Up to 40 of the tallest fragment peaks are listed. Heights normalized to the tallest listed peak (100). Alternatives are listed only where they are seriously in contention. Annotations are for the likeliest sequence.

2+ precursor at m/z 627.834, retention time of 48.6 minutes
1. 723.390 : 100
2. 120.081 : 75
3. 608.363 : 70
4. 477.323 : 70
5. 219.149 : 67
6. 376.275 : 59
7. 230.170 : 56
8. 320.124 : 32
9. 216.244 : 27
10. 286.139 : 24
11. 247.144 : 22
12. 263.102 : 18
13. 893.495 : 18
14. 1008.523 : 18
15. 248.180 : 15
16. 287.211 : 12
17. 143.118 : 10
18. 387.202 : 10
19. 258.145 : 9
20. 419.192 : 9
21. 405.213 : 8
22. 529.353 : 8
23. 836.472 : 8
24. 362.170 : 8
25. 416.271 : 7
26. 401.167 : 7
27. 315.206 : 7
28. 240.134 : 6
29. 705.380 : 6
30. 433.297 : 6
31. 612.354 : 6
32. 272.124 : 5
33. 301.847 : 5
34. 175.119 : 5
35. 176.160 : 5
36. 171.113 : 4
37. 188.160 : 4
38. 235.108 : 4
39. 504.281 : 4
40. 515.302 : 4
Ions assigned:
120.081 imm F
143.118 GI-CO internal
171.113 GI internal
219.149 a2
230.170 tag ion
235.108 FD-CO internal
247.144 b2
263.102 FD internal
286.139 DGI internal
320.124 FDG internal
362.170 b3
376.275 y1
401.167 DGID internal
419.192 b4
477.323 y2
608.363 y3
705.380 y4-H2O
723.390 y4
836.472 y5
893.495 y6
1008.523 y7
Interpretation: VFDGIDMTK[TMT6plex], 99%
Elemental formula: C53[13C]4H92N11[15N]O17S
Calculated mass: 1253.6529 Da
Explained intensity: 82%
Cleavages seen: 7 of 8
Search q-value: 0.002
Protein: Calmodulin-like protein 3 (A0A565DC68)
Location: 122-130
Order taken from the database: V1-F2

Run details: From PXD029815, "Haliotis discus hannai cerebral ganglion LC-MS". organism=Haliotis discus hannai. Digested with trypsin. Tandem mass spectra were obtained on LTQ FT by means of HCD fragmentation.